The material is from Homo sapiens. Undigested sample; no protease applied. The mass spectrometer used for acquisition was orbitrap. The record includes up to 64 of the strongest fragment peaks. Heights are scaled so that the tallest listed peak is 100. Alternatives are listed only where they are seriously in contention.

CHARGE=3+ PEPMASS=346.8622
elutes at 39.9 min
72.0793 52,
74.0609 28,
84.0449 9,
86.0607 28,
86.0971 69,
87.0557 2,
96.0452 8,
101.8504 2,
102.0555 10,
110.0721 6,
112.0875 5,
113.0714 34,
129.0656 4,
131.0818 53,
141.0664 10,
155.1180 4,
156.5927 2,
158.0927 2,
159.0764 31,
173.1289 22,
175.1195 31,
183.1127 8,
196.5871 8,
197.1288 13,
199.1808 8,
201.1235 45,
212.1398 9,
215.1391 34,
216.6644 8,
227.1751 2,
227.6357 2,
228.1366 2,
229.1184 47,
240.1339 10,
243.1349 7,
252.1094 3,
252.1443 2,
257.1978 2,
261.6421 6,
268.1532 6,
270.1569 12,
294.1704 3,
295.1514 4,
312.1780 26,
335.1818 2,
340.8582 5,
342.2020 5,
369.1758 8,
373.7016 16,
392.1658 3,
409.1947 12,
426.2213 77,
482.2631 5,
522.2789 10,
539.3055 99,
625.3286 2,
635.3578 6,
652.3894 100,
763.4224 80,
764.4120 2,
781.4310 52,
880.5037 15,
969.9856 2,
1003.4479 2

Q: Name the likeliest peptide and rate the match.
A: GTVEILNHR (confidence 99%)

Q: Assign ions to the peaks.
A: [(175.1195, "y1"), (312.1780, "y2"), (156.5927, "y2 2+"), (426.2213, "y3"), (539.3055, "y4"), (270.1569, "y4 2+"), (652.3894, "y5"), (781.4310, "y6"), (880.5037, "y7"), (294.1704, "y7 3+"), (159.0764, "b2"), (158.0927, "y1-NH3"), (295.1514, "y2-NH3"), (409.1947, "y3-NH3"), (522.2789, "y4-NH3"), (261.6421, "y4-NH3 2+"), (635.3578, "y5-NH3"), (763.4224, "y6-H2O"), (764.4120, "y6-NH3"), (141.0664, "b2-H2O"), (240.1339, "b3-H2O"), (369.1758, "b4-H2O"), (482.2631, "b5-H2O"), (131.0818, "a2"), (340.8582, "precursor-H2O 3+"), (173.1289, "TV-CO internal"), (183.1127, "TV-H2O internal"), (199.1808, "IL-CO internal"), (201.1235, "TV internal"), (215.1391, "EI-CO internal"), (227.1751, "IL internal"), (228.1366, "LN internal"), (229.1184, "VE internal"), (243.1349, "EI internal"), (252.1094, "NH internal"), (342.2020, "VEI internal"), (72.0793, "immonium V"), (74.0609, "immonium T"), (84.0449, "immonium E-H2O"), (86.0971, "immonium L/I"), (87.0557, "immonium N"), (102.0555, "immonium E"), (110.0721, "immonium H"), (112.0875, "immonium R-NH3")]